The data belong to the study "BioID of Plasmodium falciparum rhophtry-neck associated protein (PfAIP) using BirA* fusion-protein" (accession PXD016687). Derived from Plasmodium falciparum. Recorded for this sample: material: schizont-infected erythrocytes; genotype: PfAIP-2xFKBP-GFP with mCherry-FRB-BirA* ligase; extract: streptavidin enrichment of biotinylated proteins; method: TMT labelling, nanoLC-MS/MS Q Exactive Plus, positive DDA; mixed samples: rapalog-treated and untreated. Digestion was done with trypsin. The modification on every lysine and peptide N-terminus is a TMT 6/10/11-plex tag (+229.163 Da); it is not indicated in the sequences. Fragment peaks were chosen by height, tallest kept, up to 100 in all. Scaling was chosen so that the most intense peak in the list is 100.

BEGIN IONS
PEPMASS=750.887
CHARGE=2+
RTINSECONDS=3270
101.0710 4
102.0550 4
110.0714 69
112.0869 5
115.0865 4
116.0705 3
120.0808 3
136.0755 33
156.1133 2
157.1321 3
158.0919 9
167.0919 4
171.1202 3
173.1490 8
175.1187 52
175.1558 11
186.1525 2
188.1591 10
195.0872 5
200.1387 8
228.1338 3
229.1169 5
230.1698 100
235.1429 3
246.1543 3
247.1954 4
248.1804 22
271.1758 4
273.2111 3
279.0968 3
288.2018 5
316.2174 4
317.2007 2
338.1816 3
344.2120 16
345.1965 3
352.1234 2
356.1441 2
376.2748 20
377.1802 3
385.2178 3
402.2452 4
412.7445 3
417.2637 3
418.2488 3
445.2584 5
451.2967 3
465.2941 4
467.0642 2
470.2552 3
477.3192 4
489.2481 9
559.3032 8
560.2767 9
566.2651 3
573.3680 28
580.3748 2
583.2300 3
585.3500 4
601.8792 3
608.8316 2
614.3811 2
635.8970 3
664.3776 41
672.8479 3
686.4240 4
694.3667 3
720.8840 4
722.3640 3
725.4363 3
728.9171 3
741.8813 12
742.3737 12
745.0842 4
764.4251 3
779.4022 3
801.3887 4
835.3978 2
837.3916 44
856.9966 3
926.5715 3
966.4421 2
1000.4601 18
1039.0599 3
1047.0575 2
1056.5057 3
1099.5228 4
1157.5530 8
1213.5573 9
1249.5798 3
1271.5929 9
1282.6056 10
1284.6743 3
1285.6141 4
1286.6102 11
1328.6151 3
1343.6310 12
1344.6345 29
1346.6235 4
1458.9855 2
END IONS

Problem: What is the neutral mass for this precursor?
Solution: 1499.759 Da, i.e. (m/z − 1.00728) × 2.

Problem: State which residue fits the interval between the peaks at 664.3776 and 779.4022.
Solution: Difference 115.0246, in line with aspartate (D) (residue mass 115.0269).

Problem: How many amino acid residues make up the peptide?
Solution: Number of residues: 10.

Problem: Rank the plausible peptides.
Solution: NTNYDYVNIR (almost certain)

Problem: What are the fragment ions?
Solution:
* 175.12 = y1
* 288.20 = y2
* 402.25 = y3
* 664.38 = y5
* 779.40 = y6
* 1056.51 = y8
* 1157.55 = y9
* 344.21 = b1
* 445.26 = b2
* 559.30 = b3
* 722.36 = b4
* 837.39 = b5
* 1000.46 = b6
* 1099.52 = b7
* 1213.56 = b8
* 158.09 = y1-NH3
* 271.18 = y2-NH3
* 385.22 = y3-NH3
* 316.22 = a1
* 417.26 = a2
* 694.37 = a4
* 741.88 = precursor-H2O 2+
* 742.37 = precursor-NH3 2+
* 377.18 = internal-YVN
* 112.09 = imm R-NH3
* 136.08 = imm Y
* 230.17 = whole tag

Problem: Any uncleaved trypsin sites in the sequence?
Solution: No, none.

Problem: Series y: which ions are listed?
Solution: y1, y2, y3, y5, y6, y8 and y9.

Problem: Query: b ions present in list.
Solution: b1, b2, b3, b4, b5, b6, b7 and b8.